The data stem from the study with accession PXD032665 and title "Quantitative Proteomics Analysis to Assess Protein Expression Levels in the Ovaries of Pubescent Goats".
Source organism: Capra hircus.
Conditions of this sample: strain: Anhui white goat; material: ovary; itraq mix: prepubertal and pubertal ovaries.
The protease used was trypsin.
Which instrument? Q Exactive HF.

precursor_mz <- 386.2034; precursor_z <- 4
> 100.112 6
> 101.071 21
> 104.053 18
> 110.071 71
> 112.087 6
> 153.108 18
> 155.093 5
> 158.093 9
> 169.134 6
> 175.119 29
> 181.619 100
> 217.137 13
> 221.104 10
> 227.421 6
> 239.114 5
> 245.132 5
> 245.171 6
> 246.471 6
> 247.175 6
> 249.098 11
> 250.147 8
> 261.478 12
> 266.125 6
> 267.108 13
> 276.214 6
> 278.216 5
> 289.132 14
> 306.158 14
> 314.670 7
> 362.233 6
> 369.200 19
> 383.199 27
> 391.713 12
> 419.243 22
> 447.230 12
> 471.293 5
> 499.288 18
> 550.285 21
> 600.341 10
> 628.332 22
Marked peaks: y1 +R (175.119) | y2 +M (306.158) | y3 +L (419.243) | y4 +M (550.285) | b1 +(+304.21)-H(+57.02) (499.288) | b1^2 (250.147) | b2 +E (628.332) | b2^2 (314.670) | b3^2 +H (383.199) | b4^2 +Q (447.230) | y1-NH3 (158.093) | y2-NH3 (289.132) | a1 (471.293) | a2 (600.341) | internal ML-CO (217.137) | internal EH-CO (239.114) | internal ML (245.132) | internal EH-H2O (249.098) | internal HQ (266.125) | internal EH (267.108) | Imm-Q (101.071) | Imm-M (104.053) | Imm-H (110.071) | Imm-R-NH3 (112.087)
Potential peptides: {"(+304.21)-H(+57.02)EHQVMLMR": "very likely, 85%"}
Modified residues: an iTRAQ 8-plex tag on the N-terminus and carbamidomethylation on H1
Chemical formula: C58[13C]7H108N21[15N]O17S2
Calculated mass: 1540.7909 Da
Error: -4.2 ppm
Share of listed intensity explained: 63%
Bond coverage: 8 of 8
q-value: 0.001
Observed mass: 1540.784 Da
Residues the ladder does not order: none